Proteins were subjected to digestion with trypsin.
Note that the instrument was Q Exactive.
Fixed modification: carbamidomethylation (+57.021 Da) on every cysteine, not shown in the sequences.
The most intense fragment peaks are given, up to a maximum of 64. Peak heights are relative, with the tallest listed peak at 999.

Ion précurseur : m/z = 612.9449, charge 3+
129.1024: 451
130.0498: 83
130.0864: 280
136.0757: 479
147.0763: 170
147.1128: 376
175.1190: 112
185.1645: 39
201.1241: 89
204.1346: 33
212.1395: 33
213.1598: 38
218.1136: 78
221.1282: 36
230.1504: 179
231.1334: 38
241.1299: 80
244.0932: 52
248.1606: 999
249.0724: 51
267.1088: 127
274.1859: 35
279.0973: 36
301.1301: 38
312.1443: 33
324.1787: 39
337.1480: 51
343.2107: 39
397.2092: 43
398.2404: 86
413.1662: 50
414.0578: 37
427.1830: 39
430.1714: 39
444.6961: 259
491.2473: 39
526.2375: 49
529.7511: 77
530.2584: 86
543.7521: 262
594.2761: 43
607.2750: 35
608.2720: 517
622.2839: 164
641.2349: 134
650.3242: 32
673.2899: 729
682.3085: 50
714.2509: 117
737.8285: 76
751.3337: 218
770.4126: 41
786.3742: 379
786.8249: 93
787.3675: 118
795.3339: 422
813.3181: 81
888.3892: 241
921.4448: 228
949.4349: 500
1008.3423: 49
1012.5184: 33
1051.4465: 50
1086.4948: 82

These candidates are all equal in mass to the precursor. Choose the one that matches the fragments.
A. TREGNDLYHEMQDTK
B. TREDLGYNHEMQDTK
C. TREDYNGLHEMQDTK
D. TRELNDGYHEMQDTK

TREGNDLYHEMQDTK, option A. Matched b and y ions: 18 for A, 13 for B, 14 for C and 16 for D.

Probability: 0.99
Peak assignments: 147.1128 [y1]; 248.1606 [y2]; 491.2473 [y4]; 622.2839 [y5]; 751.3337 [y6]; 888.3892 [y7]; 444.6961 [y7++]; 1051.4465 [y8]; 526.2375 [y8++]; 673.2899 [b6]; 337.1480 [b6++]; 786.3742 [b7]; 949.4349 [b8]; 1086.4948 [b9]; 543.7521 [b9++]; 608.2720 [b10++]; 737.8285 [b12++]; 795.3339 [b13++]; 129.1024 [y1-H2O]; 130.0864 [y1-NH3]; 230.1504 [y2-H2O]; 231.1334 [y2-NH3]; 241.1299 [b2-NH3]; 786.8249 [b13-NH3++]; 921.4448 [a8]; 607.2750 [precursor-NH3+++]; 244.0932 [int. QD]; 267.1088 [int. HE]; 301.1301 [int. YH]; 430.1714 [int. YHE]; 136.0757 [imm(Y)]